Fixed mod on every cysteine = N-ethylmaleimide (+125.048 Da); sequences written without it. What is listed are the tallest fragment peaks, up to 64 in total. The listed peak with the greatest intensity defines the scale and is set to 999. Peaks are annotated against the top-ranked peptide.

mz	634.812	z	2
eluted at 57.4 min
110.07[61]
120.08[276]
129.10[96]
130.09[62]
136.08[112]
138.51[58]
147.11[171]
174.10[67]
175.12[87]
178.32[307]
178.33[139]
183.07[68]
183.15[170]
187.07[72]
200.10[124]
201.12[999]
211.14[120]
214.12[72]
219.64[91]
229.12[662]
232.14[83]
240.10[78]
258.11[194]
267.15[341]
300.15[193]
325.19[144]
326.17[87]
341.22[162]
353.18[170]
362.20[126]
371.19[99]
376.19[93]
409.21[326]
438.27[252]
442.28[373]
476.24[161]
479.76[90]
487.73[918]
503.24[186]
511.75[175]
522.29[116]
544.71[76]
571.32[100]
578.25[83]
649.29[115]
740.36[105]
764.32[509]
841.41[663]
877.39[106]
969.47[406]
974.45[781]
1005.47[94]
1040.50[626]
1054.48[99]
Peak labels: 147.11 [y(1) +K]; 409.21 [y(3) +FD]; 522.29 [y(4) +I]; 740.36 [y(6) +M(ox)A]; 841.41 [y(7) +T]; 969.47 [y(8) +Q]; 1040.50 [y(9) +A]; 229.12 [b(2) +DL]; 300.15 [b(3) +A]; 129.10 [y(1)-H2O]; 130.09 [y(1)-NH3]; 476.24 [y(8)-H2O++]; 511.75 [y(9)-H2O++]; 201.12 [a(2)]; 200.10 [int. AQ]; 120.08 [imm. F]
Proposed peptide: DLAQTM(ox)AIFDK
Assignment confidence: 99%
Lower-ranked matches: none found
PTMs: oxidation on M6
Monoisotopic mass: 1267.6118 Da
Share of listed intensity explained: 43%
Observed mass: 1267.609 Da
Order not shown by the fragments: D1-L2, M6-A7, F9-D10

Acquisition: The study covers Yarrowia lipolytica and Rhodotorula toruloides. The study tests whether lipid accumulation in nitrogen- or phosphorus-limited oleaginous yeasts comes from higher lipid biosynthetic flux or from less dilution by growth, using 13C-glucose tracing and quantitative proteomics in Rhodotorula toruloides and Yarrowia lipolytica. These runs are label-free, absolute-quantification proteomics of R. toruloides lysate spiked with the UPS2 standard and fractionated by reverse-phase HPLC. Sample conditions: strain: IFO0880; material: cells; method: label-free data-dependent acquisition, Orbitrap Fusion Lumos. Proteins were proteolysed with trypsin. Fragmentation type: HCD.